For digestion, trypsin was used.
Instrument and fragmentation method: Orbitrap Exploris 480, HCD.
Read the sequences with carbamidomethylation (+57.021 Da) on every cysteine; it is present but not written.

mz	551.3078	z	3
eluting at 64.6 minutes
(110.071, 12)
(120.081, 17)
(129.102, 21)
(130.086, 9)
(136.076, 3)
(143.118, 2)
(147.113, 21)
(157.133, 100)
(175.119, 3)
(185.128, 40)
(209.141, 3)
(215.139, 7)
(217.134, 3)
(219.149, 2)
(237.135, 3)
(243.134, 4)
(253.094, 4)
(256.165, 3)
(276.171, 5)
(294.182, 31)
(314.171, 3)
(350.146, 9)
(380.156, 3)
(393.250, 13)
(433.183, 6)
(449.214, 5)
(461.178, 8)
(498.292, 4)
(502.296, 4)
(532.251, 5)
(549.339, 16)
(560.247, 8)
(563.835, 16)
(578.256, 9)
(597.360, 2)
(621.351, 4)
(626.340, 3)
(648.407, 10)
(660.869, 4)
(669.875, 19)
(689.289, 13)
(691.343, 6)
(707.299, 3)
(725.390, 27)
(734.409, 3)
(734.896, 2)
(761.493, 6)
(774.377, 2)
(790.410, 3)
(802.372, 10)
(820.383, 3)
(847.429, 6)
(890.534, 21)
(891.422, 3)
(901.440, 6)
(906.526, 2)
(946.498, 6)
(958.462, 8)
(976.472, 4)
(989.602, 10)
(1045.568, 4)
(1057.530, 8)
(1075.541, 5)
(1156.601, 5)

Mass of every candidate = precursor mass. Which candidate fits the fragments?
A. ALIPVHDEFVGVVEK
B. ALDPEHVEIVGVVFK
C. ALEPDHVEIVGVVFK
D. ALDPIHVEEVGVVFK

Option: C; peptide: ALEPDHVEIVGVVFK.

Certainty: 99%
Ions assigned: 110.07 = imm(H), 120.08 = imm(F), 129.10 = y1-H2O, 130.09 = y1-NH3, 147.11 = y1, 157.13 = a2, 185.13 = b2, 209.14 = HV-CO internal, 215.14 = LE-CO internal, 237.14 = HV internal, 243.13 = LE internal, 253.09 = DH internal, 256.17 = VGV internal, 276.17 = y2-H2O, 294.18 = y2, 314.17 = b3, 350.15 = PDH internal, 393.25 = y3, 449.21 = PDHV internal, 549.34 = y5, 563.84 = y10²⁺, 578.26 = PDHVE internal, 621.35 = y11²⁺, 648.41 = y6, 660.87 = y12-H2O²⁺, 669.88 = y12²⁺, 691.34 = PDHVEI internal, 725.39 = y13-H2O²⁺, 761.49 = y7, 890.53 = y8, 891.42 = b8, 989.60 = y9